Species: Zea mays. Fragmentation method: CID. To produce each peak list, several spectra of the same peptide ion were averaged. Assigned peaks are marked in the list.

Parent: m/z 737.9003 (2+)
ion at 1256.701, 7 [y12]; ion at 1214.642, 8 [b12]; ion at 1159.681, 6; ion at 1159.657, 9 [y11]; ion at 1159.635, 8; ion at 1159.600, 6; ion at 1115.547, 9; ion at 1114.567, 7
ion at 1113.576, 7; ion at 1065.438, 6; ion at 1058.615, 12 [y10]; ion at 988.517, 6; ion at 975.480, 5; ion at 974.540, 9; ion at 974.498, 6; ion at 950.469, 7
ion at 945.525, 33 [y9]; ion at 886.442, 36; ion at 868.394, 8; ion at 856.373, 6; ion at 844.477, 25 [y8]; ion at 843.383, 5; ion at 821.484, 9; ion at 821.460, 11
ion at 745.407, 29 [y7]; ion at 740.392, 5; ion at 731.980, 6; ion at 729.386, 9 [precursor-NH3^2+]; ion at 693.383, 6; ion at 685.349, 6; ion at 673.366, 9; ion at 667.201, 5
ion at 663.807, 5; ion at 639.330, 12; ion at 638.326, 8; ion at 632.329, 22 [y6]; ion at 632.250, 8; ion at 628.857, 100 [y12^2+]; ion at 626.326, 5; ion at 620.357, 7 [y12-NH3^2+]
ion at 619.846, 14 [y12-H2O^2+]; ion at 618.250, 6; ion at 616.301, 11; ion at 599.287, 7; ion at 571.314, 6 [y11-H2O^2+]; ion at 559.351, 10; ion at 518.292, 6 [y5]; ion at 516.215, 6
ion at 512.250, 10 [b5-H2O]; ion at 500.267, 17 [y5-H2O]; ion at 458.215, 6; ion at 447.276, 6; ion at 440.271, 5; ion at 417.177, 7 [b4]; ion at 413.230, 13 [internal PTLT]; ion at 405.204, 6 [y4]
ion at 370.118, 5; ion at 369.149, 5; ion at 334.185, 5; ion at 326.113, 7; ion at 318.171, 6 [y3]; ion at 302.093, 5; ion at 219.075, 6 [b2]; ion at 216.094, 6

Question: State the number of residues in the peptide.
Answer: Residues: 14.

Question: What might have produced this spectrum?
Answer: {"MSPTLTVLNLSGNK": 0.99}

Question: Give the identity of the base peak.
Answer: You are looking at y12^2+ at m/z 628.857, which corresponds to the last 12 residues (PTLTVLNLSGNK), charge 2+.